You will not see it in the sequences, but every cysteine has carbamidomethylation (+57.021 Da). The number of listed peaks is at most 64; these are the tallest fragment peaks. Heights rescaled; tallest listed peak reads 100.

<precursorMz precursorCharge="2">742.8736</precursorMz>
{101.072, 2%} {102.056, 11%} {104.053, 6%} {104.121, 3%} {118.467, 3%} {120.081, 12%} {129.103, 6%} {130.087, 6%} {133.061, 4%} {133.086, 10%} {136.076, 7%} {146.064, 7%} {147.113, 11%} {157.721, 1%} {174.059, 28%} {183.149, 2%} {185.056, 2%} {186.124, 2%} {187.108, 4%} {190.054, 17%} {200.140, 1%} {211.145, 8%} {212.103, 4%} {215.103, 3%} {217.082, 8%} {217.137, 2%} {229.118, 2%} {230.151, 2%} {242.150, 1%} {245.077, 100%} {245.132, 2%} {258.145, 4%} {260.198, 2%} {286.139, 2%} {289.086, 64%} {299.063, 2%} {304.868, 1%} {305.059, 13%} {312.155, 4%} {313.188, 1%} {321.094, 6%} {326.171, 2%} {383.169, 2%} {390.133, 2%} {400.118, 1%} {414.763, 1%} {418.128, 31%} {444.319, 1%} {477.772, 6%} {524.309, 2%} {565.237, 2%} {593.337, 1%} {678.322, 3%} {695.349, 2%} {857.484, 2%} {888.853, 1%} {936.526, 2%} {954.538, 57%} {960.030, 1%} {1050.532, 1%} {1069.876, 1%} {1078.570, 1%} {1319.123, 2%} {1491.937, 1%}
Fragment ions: 147.113 [y1], 260.198 [y2], 444.319 [y4], 857.484 [y9], 954.538 [y10], 477.772 [y10^2], 174.059 [b1], 289.086 [b2], 418.128 [b3], 129.103 [y1-18], 130.087 [y1-17], 400.118 [b3-18], 146.064 [a1], 390.133 [a3], 183.149 [int. LP-28], 211.145 [int. LP], 212.103 [int. PN], 217.082 [int. DE-28], 245.077 [int. DE], 313.188 [int. GAAL], 383.169 [int. PNGN], 102.056 [imm E], 104.053 [imm M]
Match: (+42.01)-MDELPNGNGAALLK
Assignment confidence: 99%
Next best: none found
Modifications: acetylation on the N-terminus; Molecular formula: C63H105N17O22S; Share of listed intensity explained: 73%; Bonds covered: 8 of 13; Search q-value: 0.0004; From protein: Ribosomal oxygenase 1 (Riox1, Q9JJF3); Species: Mus musculus

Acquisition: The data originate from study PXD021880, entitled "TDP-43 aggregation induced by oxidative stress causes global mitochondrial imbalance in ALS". The specimen is from Mus musculus. Proteins were digested with trypsin. Acquisition was done on Q Exactive HF. The software merged each recognised isotope cluster into one peak at charge 1.